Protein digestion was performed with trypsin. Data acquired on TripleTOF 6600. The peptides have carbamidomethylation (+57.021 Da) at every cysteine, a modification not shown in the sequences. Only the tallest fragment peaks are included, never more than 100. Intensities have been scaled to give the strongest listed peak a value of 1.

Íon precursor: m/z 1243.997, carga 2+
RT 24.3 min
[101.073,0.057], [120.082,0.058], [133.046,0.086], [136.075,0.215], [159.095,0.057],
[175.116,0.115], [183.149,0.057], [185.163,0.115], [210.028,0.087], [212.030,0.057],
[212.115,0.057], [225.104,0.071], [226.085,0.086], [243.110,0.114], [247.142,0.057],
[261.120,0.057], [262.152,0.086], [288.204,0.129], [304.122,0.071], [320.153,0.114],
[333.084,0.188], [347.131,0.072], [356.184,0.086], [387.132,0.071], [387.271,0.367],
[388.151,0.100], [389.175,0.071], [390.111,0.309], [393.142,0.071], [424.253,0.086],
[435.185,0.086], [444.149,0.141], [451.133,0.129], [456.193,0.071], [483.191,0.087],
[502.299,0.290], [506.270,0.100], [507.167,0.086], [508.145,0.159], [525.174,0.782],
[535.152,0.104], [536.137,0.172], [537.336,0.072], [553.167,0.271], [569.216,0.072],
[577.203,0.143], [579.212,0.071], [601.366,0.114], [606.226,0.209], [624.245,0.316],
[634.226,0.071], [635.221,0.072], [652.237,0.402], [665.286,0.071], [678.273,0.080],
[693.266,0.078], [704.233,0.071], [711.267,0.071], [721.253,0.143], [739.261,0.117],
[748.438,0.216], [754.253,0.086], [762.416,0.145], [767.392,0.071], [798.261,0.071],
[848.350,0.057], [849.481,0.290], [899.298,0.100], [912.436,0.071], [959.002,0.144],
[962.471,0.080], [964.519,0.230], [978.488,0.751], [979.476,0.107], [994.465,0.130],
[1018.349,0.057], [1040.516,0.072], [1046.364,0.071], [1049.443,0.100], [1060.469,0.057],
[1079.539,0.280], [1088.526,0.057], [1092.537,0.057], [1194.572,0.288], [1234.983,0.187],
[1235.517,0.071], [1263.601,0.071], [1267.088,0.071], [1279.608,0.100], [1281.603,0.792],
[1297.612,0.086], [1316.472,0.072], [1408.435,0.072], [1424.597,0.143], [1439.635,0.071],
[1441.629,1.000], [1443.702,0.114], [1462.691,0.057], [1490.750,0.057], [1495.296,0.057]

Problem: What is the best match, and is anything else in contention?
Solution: CGDGYVSCFCSDDDTFVDVLR
Match confidence: 99%

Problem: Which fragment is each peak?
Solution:
175.12: y1
288.20: y2
387.27: y3
502.30: y4
601.37: y5
748.44: y6
849.48: y7
964.52: y8
1079.54: y9
1194.57: y10
1281.60: y11
1441.63: y12
1049.44: y17²⁺
333.08: b3
390.11: b4
553.17: b5
652.24: b6
739.26: b7
899.30: b8
1046.36: b9
1408.44: b12
1263.60: y11-H2O
1424.60: y12-NH3
535.15: b5-H2O
634.23: b6-H2O
721.25: b7-H2O
525.17: a5
624.25: a6
1234.98: parent-H2O²⁺
247.14: internal FV
393.14: internal GDGY
435.19: internal DGYV
120.08: immonium F
136.08: immonium Y

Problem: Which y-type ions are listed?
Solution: y1, y2, y3, y4, y5, y6, y7, y8, y9, y10, y11, y12 and y17.